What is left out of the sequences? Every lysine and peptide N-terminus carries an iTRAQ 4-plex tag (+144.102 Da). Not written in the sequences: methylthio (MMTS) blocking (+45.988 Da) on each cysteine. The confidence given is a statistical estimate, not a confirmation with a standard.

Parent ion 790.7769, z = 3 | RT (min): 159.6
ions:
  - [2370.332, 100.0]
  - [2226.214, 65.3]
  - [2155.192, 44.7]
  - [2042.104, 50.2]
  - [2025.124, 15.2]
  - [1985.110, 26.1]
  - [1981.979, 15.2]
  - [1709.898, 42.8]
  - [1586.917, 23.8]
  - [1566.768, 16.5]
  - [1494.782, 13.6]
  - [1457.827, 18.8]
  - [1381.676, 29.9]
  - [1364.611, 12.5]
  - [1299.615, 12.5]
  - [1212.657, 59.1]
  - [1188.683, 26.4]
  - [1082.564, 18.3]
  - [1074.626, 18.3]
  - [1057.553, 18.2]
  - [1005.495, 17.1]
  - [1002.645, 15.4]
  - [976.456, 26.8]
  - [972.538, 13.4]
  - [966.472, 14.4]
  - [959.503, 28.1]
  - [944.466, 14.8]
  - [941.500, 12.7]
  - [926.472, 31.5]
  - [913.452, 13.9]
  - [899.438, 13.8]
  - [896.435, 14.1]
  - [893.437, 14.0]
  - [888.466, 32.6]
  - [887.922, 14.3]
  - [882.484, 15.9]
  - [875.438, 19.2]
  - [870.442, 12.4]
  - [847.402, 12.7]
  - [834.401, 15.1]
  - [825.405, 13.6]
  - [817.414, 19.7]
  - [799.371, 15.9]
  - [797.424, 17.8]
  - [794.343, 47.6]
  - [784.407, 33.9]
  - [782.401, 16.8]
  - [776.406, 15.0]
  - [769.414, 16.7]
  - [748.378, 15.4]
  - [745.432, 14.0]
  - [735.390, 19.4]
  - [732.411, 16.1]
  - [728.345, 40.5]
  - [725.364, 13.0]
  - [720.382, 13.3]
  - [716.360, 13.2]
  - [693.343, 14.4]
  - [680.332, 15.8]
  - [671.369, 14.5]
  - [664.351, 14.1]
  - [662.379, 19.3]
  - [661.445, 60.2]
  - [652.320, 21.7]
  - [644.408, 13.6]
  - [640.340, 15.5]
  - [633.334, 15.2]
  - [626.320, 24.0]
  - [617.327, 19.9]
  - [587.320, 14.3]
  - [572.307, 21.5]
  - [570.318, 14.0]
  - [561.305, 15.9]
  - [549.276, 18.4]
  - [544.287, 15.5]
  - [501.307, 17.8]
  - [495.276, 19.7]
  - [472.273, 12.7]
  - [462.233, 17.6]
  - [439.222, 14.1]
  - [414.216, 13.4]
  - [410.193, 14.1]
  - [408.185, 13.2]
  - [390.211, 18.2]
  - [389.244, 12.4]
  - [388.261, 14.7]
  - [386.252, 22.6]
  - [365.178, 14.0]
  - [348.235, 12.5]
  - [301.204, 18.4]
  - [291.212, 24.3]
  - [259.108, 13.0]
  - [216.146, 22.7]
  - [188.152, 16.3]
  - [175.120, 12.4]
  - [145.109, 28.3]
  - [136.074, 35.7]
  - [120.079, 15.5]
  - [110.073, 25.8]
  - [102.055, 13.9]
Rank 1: AIGPSVDELRDAILDTLKR (highly likely, 90%)
PTMs: only the fixed ones; Mass error: -18.3 ppm; Bond coverage: 7 of 18; Observed mass: 2369.309 Da; Order not shown by the fragments: P4-D7, E8-A12, I13-D15, T16-K18
Ions assigned: imm E (102.06) | intact tag (145.11) | y1 (175.12) | a1 (188.15) | b1 (216.15) | b3 (386.25) | b11-H2O++ (640.34) | y4 (661.45) | y16+++ (662.38) | b13-H2O++ (732.41) | y7 (1002.65) | y12 (1586.92) | b15 (1709.90) | y16 (1985.11) | y17-NH3 (2025.12) | y17 (2042.10) | y18 (2155.19)

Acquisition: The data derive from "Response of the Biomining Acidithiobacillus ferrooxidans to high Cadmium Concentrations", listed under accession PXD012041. Organism(s): Acidithiobacillus ferrooxidans ATCC 53993. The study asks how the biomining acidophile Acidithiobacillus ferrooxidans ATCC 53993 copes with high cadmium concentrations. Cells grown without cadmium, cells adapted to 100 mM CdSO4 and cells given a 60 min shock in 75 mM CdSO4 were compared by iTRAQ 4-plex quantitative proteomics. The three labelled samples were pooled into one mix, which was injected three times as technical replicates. Experimental condition: strain: ATCC 53993; material: cells; itraq mix: control (114), adapted to 100 mM CdSO4 (115), 60 min shock in 75 mM CdSO4 (116). The proteins had been digested by trypsin. Instrument of acquisition: TripleTOF 5600.